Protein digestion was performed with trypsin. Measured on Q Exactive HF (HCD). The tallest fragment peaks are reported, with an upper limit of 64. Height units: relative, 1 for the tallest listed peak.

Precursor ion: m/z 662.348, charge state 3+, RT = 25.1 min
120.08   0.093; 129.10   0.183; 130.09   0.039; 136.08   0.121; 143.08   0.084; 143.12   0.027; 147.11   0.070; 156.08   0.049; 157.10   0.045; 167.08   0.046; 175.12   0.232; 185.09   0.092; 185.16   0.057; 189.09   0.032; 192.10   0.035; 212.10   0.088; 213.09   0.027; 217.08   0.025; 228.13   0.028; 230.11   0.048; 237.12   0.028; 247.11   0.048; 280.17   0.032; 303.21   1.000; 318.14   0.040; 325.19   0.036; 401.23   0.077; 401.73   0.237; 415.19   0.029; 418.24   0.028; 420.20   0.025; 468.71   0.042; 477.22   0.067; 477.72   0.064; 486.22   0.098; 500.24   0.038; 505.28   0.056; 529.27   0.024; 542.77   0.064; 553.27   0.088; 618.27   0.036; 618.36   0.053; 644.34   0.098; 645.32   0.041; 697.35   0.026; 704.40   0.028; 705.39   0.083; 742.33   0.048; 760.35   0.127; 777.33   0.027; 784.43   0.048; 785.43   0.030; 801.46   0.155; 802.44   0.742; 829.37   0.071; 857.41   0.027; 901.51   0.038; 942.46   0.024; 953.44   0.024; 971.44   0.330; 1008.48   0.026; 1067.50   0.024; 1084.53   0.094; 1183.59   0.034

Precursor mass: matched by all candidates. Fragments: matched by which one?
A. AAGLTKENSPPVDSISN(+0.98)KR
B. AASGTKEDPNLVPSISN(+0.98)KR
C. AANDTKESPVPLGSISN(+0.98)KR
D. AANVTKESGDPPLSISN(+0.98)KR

AASGTKEDPNLVPSISN(+0.98)KR (B). Series b and y, matched ions: 8 for A, 19 for B, 7 for C and 7 for D.

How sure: probable, 90%
Fragment ions: b2 (143.08); int PS-CO (157.10); int PS-H2O (167.08); y1 (175.12); int PS (185.09); b3-H2O (212.10); int DP (213.09); int NL (228.13); b3 (230.11); y2 (303.21); int PNL (325.19); y7++ (401.73); y3 (418.24); b9-H2O++ (420.20); b10-H2O++ (477.22); b10-NH3++ (477.72); b10++ (486.22); int PSISN(+0.98) (500.24); y4 (505.28); b11++ (542.77); y5 (618.36); b7 (645.32); y6 (705.39); b8-H2O (742.33); b8 (760.35); y7-H2O (784.43); y7-NH3 (785.43); y7 (802.44); b9 (857.41); y8 (901.51); b10-H2O (953.44); b10 (971.44); b11-NH3 (1067.50); b11 (1084.53); b12 (1183.59)